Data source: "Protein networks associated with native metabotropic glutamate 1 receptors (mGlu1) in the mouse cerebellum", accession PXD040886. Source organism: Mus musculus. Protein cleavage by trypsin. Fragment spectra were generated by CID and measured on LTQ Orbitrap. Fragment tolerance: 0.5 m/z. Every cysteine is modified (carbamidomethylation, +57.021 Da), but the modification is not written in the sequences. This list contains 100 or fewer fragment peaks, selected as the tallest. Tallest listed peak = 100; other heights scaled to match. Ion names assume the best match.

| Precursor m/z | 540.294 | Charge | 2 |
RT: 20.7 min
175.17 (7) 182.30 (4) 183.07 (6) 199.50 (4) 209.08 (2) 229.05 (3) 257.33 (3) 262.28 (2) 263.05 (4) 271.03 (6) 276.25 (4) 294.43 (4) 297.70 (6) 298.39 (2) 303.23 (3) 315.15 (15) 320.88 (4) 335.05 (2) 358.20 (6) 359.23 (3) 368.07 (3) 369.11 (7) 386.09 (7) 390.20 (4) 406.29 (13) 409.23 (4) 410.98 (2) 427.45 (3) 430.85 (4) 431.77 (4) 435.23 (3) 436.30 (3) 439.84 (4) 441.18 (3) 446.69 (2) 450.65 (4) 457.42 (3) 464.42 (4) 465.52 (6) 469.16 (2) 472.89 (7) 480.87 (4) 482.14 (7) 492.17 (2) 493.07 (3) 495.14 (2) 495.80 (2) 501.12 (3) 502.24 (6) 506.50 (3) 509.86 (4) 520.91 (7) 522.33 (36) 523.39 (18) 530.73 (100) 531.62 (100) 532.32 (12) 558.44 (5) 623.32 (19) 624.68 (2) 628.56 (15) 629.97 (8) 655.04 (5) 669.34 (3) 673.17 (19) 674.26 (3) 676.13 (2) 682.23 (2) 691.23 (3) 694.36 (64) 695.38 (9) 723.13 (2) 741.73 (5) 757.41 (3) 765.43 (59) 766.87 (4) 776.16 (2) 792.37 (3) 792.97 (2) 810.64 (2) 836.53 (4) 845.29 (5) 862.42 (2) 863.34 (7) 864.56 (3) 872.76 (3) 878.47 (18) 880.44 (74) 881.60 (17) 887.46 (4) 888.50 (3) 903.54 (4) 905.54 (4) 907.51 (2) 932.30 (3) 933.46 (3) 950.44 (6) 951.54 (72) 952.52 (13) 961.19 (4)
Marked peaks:
y(1) +R 175.17
y(3) +FL 435.23
y(4) +S 522.33
y(5) +T 623.32
y(6) +A 694.36
y(7) +A 765.43
y(8) +D 880.44
y(9) +A 951.54
b(3) +KAD 315.15
b(8) 792.37
b(9) +L 905.54
y(8)-H2O 862.42
b(2)-NH3 183.07
b(4)-NH3 369.11
b(9)-H2O 887.46
a(4) 358.20
parent-H2O++ 531.62
y(6) 13C 695.38
y(8) 13C 881.60
y(9) 13C 952.52
Candidates, best first: {"KADAATSFLR": "high"}
Elemental formula: C47H78N14O15
Theoretical neutral mass: 1078.5771 Da
Matched intensity: 53%
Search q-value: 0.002
Protein match: Ankyrin-1 (Ank1, Q02357)
Location: 5-14
Precursor neutral mass: 1078.573 Da